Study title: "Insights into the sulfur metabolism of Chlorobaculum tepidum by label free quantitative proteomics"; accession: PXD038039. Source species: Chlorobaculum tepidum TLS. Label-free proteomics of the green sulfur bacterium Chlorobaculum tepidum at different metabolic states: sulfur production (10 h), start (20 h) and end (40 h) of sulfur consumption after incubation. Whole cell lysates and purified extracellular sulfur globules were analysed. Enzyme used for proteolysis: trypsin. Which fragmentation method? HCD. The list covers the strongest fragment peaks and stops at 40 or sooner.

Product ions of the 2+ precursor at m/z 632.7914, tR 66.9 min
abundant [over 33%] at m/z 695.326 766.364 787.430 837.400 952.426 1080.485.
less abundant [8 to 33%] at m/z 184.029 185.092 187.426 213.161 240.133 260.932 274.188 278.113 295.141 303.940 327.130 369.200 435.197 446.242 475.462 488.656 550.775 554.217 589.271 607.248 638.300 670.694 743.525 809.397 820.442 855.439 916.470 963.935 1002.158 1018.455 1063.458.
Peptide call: SPQDAAGWYNR (0.99)
Modified residues: none | Elemental formula: C55H77N17O18 | Calculated mass: 1263.5632 Da | Precursor error: +3.9 ppm | Explained intensity: 55% | Backbone bonds with an ion: 7 of 10 | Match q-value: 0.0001 | From protein: TPR domain protein (CT2075, Q8KAT0) | Location: 244-254 | Taxon: Chlorobaculum tepidum | Order not fixed by the main ion series: W8-R11
Annotation:
mz,ion
952.43,y8
837.40,y7
1080.49,y9
695.33,y5
766.36,y6
185.09,b2
589.27,y10 2+
1063.46,y9-NH3
435.20,y3-NH3
278.11,internal YN
638.30,y4
295.14,b3-H2O